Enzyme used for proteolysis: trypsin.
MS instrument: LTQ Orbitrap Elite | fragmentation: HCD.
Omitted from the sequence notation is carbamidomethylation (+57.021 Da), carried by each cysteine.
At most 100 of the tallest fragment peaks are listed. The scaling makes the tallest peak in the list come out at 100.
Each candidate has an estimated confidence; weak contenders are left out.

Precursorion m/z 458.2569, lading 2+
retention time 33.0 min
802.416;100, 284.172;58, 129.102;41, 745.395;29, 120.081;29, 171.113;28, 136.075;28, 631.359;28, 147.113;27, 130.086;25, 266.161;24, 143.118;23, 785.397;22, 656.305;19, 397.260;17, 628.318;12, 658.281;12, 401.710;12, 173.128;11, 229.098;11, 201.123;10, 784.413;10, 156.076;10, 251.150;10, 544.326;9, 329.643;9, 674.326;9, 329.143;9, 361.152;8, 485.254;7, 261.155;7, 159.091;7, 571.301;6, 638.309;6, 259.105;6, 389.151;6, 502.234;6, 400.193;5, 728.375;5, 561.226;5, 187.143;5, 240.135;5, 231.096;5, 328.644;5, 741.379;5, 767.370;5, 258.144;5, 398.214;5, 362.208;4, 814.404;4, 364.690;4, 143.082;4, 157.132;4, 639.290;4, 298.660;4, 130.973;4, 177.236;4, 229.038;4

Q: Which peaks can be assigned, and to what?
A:
| m/z | ion |
|---|---|
| 147.113 | y1 +K |
| 284.172 | y2 +H |
| 397.260 | y3 +L |
| 544.326 | y4 +F |
| 631.359 | y5 +S |
| 745.395 | y6 +N |
| 802.416 | y7 +G |
| 401.710 | y7++ |
| 171.113 | b2 +LG |
| 129.102 | y1-H2O |
| 130.086 | y1-NH3 |
| 266.161 | y2-H2O |
| 728.375 | y6-NH3 |
| 364.690 | y6-NH3++ |
| 784.413 | y7-H2O |
| 785.397 | y7-NH3 |
| 502.234 | b5-NH3 |
| 143.118 | a2 |
| 251.150 | int(LH) |
| 259.105 | int(GNS) |
| 485.254 | int(SFLH) |
| 120.081 | immonium F |

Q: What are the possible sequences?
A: LGNSFLHK 0.99

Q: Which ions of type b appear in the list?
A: b2.

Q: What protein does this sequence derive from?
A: von Willebrand factor (VWF, P04275), residues 1863 to 1870.